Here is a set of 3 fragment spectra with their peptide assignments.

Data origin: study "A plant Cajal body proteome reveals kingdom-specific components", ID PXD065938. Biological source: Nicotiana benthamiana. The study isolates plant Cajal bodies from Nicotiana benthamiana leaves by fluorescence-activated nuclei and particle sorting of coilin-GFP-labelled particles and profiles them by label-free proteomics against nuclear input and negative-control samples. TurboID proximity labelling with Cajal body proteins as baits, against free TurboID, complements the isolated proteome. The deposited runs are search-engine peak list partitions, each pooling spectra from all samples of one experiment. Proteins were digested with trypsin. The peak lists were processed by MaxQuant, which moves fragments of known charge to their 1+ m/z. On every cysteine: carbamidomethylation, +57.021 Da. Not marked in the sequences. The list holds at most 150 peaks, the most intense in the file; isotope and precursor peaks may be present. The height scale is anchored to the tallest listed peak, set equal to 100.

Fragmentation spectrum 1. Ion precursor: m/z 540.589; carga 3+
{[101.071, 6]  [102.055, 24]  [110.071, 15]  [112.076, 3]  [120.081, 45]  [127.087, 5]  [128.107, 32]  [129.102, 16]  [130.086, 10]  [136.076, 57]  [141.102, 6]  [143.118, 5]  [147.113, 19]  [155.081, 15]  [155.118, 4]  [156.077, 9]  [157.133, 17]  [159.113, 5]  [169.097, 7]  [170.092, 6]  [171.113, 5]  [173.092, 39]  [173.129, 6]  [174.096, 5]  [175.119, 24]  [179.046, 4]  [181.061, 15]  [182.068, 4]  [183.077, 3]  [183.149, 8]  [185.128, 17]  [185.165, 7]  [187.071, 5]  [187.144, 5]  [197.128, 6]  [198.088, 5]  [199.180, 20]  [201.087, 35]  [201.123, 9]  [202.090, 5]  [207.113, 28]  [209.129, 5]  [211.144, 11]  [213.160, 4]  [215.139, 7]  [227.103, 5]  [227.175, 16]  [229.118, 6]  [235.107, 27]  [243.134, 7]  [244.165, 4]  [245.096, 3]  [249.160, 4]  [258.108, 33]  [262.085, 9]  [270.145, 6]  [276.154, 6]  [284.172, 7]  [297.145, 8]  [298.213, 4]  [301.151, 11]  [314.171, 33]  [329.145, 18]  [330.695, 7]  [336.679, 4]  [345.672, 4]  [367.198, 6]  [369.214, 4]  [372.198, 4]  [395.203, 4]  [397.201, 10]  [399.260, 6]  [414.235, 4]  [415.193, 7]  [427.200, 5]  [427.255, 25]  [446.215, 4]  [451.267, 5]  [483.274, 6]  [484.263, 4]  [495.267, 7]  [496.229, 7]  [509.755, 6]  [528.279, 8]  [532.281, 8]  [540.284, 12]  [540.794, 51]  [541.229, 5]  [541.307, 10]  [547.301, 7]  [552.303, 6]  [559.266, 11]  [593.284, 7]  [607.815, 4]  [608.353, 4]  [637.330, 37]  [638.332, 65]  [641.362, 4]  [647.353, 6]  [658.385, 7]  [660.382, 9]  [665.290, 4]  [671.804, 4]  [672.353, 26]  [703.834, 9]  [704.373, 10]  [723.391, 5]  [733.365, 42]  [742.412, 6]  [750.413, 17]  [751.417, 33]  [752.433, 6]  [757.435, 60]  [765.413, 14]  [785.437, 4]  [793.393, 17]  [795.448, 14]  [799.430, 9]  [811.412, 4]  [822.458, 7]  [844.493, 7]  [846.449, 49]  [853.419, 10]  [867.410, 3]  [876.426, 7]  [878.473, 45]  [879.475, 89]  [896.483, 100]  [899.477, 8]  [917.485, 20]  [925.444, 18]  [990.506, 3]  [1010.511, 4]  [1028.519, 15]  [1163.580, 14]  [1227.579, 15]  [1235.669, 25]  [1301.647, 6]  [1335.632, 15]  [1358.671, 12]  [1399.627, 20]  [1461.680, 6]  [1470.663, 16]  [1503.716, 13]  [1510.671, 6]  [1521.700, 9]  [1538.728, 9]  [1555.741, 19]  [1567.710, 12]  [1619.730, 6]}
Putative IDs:
1. NM(+15.99)GSSVENILM(+15.99)QHK	90%
Monoisotopic mass: 1618.7443 Da
Fragment matches: y1 at 147.113, y2 at 284.172, y4 at 559.266, y5 at 672.353, y5++ at 336.679, y6 at 785.437, y7 at 899.477, y8 at 1028.519, y10++ at 607.815, y11 at 1301.647, y12 at 1358.671, b2 at 262.085, y1-H2O at 129.102, y1-NH3 at 130.086, y3-NH3 at 395.203, y4-CH4SO at 495.267, y5-CH4SO at 608.353, y8-H2O at 1010.511, b2-CH4SO at 198.088, immonium Q at 101.071, immonium E at 102.055, immonium H at 110.071

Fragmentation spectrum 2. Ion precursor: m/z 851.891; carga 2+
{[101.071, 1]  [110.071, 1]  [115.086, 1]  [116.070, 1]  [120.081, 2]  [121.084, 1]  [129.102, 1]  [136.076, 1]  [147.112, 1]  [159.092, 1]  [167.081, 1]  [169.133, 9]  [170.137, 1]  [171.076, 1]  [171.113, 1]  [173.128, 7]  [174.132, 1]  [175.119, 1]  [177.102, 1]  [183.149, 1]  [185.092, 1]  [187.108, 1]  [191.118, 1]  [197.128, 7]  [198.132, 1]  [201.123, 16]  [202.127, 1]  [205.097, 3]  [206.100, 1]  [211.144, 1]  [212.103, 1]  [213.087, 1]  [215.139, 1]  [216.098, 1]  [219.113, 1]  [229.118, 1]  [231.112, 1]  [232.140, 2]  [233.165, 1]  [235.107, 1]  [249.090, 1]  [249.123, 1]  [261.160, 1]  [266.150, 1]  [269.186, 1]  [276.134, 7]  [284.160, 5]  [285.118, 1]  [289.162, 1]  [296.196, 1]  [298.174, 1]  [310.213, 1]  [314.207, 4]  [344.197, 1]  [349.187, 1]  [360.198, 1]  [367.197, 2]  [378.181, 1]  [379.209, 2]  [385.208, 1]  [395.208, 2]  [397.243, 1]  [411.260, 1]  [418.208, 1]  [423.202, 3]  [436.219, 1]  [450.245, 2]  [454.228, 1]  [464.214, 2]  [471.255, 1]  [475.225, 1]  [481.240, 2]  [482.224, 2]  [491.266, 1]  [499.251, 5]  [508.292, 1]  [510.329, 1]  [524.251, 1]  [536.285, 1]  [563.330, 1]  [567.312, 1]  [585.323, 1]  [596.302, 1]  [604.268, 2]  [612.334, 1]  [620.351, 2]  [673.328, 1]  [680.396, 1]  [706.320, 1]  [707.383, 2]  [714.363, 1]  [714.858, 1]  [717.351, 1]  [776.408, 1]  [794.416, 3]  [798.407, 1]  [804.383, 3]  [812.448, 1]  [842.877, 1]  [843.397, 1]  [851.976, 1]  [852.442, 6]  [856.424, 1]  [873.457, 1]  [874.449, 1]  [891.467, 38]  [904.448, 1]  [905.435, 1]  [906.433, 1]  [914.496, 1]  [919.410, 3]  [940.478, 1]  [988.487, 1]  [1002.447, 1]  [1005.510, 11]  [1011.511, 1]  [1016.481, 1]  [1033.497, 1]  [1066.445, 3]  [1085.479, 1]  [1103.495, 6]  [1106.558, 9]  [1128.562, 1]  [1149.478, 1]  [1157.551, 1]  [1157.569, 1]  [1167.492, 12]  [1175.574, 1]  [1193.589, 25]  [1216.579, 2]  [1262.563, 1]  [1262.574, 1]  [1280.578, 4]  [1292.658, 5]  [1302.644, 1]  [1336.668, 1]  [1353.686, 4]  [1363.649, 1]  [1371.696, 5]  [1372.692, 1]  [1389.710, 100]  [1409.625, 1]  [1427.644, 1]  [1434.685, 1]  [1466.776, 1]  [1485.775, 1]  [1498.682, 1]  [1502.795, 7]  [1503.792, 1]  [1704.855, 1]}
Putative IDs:
1. GFAFITM(+15.99)DSLEDANR	90%
Monoisotopic mass: 1701.7668 Da
Fragment matches: y1 at 175.119, y2 at 289.162, y3 at 360.198, y4 at 475.225, y5 at 604.268, y6 at 717.351, y7 at 804.383, y8 at 919.410, y9 at 1066.445, y10 at 1167.492, y11 at 1280.578, y12 at 1427.644, y13 at 1498.682, b2 at 205.097, b3 at 276.134, b4 at 423.202, b5 at 536.285, y9-CH4SO at 1002.447, y10-CH4SO at 1103.495, y10-H2O at 1149.478, y11-CH4SO at 1216.579, y11-H2O at 1262.563, y12-CH4SO at 1363.649, y12-H2O at 1409.625, y13-CH4SO at 1434.685, a2 at 177.102, a4 at 395.208, a5 at 508.292, parent-H2O++ at 842.877, immonium F at 120.081, immonium F iso1 at 121.084, b2 iso1 at 206.100

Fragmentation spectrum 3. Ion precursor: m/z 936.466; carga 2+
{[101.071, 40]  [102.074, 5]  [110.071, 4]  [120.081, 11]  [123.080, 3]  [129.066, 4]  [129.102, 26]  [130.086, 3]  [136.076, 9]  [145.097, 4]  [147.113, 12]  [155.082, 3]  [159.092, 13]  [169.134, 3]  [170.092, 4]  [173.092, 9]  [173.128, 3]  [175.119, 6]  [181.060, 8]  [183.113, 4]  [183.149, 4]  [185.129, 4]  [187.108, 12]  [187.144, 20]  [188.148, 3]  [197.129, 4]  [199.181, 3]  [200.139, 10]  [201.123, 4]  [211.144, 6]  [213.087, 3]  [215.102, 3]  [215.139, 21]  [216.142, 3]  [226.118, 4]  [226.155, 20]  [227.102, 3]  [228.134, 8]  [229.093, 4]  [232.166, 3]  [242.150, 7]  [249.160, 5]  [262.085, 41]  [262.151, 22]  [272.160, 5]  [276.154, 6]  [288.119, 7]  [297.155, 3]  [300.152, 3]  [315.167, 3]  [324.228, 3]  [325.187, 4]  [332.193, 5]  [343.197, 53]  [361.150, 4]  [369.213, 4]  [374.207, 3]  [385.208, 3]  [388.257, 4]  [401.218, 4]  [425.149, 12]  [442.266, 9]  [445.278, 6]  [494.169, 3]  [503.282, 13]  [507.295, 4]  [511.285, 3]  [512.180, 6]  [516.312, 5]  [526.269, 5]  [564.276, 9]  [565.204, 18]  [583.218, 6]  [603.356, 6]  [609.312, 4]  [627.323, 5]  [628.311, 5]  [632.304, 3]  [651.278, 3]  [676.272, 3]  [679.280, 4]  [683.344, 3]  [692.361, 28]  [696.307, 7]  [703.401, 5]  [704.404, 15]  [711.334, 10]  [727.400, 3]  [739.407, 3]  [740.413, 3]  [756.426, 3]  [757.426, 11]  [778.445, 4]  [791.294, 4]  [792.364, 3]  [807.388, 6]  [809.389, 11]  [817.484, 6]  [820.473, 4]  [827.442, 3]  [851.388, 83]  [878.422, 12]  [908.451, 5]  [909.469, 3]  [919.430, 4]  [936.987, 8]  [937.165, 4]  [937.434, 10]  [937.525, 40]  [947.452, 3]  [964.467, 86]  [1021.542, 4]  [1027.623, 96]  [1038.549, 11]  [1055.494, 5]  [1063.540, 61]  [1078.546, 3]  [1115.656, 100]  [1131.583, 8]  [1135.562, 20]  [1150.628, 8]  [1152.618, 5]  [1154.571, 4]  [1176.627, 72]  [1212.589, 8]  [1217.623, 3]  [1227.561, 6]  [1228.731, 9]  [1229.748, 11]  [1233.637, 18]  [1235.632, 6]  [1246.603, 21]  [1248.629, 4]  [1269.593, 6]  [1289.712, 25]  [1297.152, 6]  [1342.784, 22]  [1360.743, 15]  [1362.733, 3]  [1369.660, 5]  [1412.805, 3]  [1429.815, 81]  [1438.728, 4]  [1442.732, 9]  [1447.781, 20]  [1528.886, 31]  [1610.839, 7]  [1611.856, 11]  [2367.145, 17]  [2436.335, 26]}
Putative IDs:
1. NM(+15.99)YSAILVLPETFDSR	99%
Monoisotopic mass: 1870.9135 Da
Fragment matches: y1 at 175.119, y2 at 262.151, y7 at 851.388, y8 at 964.467, y9 at 1063.540, y10 at 1176.627, y11 at 1289.712, y12 at 1360.743, y13 at 1447.781, y14 at 1610.839, b2 at 262.085, b3 at 425.149, b4 at 512.180, b5 at 583.218, b6 at 696.307, b7 at 809.389, b8 at 908.451, b9 at 1021.542, y8-NH3 at 947.452, b3-CH4SO at 361.150, b4-H2O at 494.169, b5-H2O at 565.204, b6-CH4SO at 632.304, b6-NH3 at 679.280, b7-NH3 at 792.364, internal SAI at 272.160, immonium F at 120.081, immonium Y at 136.076, y14 iso1 at 1611.856